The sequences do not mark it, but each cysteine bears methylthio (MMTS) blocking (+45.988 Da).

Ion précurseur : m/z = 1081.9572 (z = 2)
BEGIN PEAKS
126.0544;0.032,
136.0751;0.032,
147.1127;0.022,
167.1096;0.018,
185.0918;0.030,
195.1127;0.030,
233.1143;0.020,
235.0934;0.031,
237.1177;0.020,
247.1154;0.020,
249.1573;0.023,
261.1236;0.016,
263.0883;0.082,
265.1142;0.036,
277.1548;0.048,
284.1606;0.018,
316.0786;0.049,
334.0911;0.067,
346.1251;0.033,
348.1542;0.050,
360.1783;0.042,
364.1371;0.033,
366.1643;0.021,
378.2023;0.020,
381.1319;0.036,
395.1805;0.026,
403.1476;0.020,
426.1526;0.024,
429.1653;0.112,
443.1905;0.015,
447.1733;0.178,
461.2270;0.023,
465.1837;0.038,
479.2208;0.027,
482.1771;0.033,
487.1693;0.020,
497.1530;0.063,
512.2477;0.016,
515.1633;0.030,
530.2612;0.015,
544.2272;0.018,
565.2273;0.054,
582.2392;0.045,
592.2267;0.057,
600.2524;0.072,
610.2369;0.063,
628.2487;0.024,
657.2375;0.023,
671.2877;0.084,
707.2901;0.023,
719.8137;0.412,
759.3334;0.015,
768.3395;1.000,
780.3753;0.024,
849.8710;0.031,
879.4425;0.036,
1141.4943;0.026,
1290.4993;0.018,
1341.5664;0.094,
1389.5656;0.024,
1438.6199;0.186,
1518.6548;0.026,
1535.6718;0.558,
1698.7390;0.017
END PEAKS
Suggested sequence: LCTTYPPPTCDVNTGLCVK (confidence 0.99)
Mods: only the fixed ones
Formula: C90H147N21O28S6
Calculated monoisotopic mass: 2161.9049 Da
Precursor mass error: -2.3 ppm
Matched intensity: 75%
Peak annotations:
m/z 147.1127: y1
m/z 395.1805: y3
m/z 780.3753: y7
m/z 879.4425: y8
m/z 1341.5664: y12
m/z 671.2877: y12^2
m/z 1438.6199: y13
m/z 719.8137: y13^2
m/z 1535.6718: y14
m/z 768.3395: y14^2
m/z 1698.7390: y15
m/z 849.8710: y15^2
m/z 263.0883: b2
m/z 364.1371: b3
m/z 465.1837: b4
m/z 628.2487: b5
m/z 1518.6548: y14-NH3
m/z 759.3334: y14-H2O^2
m/z 346.1251: b3-H2O
m/z 447.1733: b4-H2O
m/z 610.2369: b5-H2O
m/z 707.2901: b6-H2O
m/z 235.0934: a2
m/z 600.2524: a5
m/z 195.1127: internal-PP
m/z 261.1236: internal-YP
m/z 348.1542: internal-TTY-H2O
m/z 366.1643: internal-TTY
m/z 515.1633: internal-CTTY
m/z 657.2375: internal-PPPTCD
m/z 136.0751: immonium Y

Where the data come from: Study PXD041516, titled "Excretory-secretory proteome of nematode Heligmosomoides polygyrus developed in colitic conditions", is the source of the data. The sample derives from Heligmosomoides polygyrus bakeri. Conditions of this sample: material: excretory-secretory products; time: L4 stage (6 days post infection). Proteolysis: trypsin. The data come from LTQ Orbitrap Elite.